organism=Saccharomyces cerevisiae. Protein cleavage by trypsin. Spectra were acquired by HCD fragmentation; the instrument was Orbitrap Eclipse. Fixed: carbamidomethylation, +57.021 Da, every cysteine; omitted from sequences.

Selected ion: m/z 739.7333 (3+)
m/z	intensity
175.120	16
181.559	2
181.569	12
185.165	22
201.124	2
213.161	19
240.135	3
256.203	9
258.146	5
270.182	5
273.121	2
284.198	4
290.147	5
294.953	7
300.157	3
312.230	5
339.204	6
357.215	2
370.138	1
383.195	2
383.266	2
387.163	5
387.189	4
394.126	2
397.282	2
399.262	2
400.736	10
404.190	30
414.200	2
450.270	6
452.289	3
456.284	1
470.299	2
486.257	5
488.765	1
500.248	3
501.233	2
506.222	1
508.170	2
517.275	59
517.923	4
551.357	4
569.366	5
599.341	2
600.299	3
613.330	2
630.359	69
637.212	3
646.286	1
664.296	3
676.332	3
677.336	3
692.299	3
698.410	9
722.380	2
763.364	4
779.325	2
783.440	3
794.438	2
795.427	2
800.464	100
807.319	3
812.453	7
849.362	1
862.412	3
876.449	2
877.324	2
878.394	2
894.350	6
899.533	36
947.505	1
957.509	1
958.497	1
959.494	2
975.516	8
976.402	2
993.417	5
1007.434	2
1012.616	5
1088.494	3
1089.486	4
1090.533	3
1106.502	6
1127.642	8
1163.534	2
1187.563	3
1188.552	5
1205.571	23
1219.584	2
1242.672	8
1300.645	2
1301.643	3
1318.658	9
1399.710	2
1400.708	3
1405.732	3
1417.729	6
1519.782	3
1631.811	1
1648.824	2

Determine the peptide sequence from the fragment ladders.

The precursor m/z of 739.7333 at charge 3+ translates to a neutral mass of 2216.178 Da.

Series: y; read from: C-terminus; start: water plus a proton (19.018):
y1 175.120: +156.102 = R
y2 290.147: +115.027 = D
y3 404.190: +114.043 = N
y4 517.275: +113.085 = L/I
y5 630.359: +113.084 = L/I
y(n) 800.464: +170.105 = a gap, perhaps A + V, or G + L/I
y(n) 899.533: +99.069 = V
y(n) 1012.616: +113.083 = L/I
y(n) 1127.642: +115.026 = D
y(n) 1242.672: +115.030 = D
y(n) 1405.732: +163.060 = Y
y(n) 1519.782: +114.050 = N
y(n) 1648.824: +129.042 = E
Remainder from the last y ion to MH+: 568.36 = unidentified residues

b series, read from the N-terminus, starting from a proton (1.007):
b2 213.161: +212.154 = a gap, perhaps L/I + V
b3 312.230: +99.069 = V
b4 399.262: +87.032 = S
b(n) 569.366: +170.104 = a gap, perhaps A + V, or G + L/I
b(n) 698.410: +129.044 = E
b(n) 812.453: +114.043 = N
b(n) 975.516: +163.063 = Y
b(n) 1205.571: +230.055 = maybe D + D
b(n) 1318.658: +113.087 = L/I
b(n) 1417.729: +99.071 = V

Sequence with mass gaps: <gap 212.154>VS<gap 170.104>ENYDDLV<gap 170.105>LLNDR. L = Leu or Ile.

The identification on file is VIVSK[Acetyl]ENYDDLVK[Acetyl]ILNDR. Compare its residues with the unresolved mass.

212.154 = VI (calculated 212.152)
170.104 = K[Acetyl] (calculated 170.106)
170.105 = K[Acetyl] (calculated 170.106)
Calculated mass 2216.169 Da; observed 2216.178 Da.

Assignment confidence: probable
Interpreted peaks:
175.120 y1
185.165 a2
213.161 b2
240.135 SK[Acetyl]-H2O internal
256.203 K[Acetyl]I-CO internal
258.146 SK[Acetyl] internal
270.182 VK[Acetyl] internal
273.121 y2-NH3
284.198 K[Acetyl]I internal
290.147 y2
300.157 K[Acetyl]E internal
312.230 b3
339.204 VSK[Acetyl]-H2O internal
357.215 VSK[Acetyl] internal
383.266 LVK[Acetyl] internal
387.163 y3-NH3
387.189 SK[Acetyl]E internal
394.126 YDD internal
397.282 K[Acetyl]IL internal
399.262 b4
400.736 y6 2+
404.190 y3
414.200 K[Acetyl]EN internal
450.270 y7 2+
470.299 IVSK[Acetyl] internal
486.257 VSK[Acetyl]E internal
500.248 y4-NH3
501.233 SK[Acetyl]EN internal
508.170 NYDD internal
517.275 y4
551.357 b5-H2O
569.366 b5
613.330 y5-NH3
630.359 y5
698.410 b6
783.440 y6-NH3
794.438 b7-H2O
795.427 b7-NH3
800.464 y6
812.453 b7
899.533 y7
957.509 b8-H2O
958.497 b8-NH3
959.494 b8-NH3 iso1
975.516 b8
1012.616 y8
1127.642 y9
1187.563 b10-H2O
1188.552 b10-NH3
1205.571 b10
1242.672 y10
1300.645 b11-H2O
1301.643 b11-H2O iso1
1318.658 b11
1399.710 b12-H2O
1400.708 b12-NH3
1405.732 y11
1417.729 b12
1519.782 y12
1648.824 y13